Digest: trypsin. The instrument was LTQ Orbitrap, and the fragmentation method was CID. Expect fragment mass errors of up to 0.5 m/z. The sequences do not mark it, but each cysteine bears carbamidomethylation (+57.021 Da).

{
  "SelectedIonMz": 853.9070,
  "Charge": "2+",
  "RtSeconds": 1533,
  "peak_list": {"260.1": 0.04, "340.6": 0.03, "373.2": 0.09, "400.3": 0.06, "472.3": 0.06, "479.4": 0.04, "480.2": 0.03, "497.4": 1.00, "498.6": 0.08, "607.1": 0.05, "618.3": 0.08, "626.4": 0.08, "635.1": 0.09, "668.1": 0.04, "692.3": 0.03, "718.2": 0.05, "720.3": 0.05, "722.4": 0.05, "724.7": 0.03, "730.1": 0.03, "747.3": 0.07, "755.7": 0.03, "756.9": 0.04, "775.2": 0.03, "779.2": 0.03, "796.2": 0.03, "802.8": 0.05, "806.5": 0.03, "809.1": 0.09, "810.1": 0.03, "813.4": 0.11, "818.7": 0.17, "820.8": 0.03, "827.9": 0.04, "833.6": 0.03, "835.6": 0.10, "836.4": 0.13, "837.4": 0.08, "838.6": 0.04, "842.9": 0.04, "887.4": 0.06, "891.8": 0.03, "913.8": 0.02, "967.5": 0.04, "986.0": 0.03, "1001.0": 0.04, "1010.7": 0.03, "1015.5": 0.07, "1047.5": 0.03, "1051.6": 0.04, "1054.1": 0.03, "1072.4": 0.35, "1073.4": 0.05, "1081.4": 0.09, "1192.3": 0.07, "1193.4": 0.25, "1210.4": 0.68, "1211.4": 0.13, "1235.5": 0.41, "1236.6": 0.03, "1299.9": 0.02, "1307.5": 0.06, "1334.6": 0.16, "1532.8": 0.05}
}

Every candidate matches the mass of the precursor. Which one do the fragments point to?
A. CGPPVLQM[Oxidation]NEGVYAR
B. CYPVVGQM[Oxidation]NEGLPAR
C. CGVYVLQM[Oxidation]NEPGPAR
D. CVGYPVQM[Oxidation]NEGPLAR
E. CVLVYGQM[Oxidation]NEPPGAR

It's E: CVLVYGQM[Oxidation]NEPPGAR.

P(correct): 0.99
Peak labels: 497.4 -> y5+ | 1210.4 -> b10+ | 1235.5 -> y11+ | 1072.4 -> y10+ | 1193.4 -> b10-NH3+ | 1334.6 -> y12+ | 1211.4 -> b10+ 13C | 1081.4 -> b9+ | 373.2 -> b3+ | 635.1 -> b5+ | 618.3 -> y11++ | 626.4 -> y6+ | 1015.5 -> y9+ | 472.3 -> b4+ | 400.3 -> y4+ | 1307.5 -> b11+ | 887.4 -> y8+ | 722.4 -> y7-H2O+ | 1073.4 -> y10+ 13C | 1532.8 -> b14+ | 967.5 -> b8+ | 479.4 -> y5-H2O+ | 260.1 -> b2+ | 1236.6 -> y11+ 13C | 692.3 -> b6+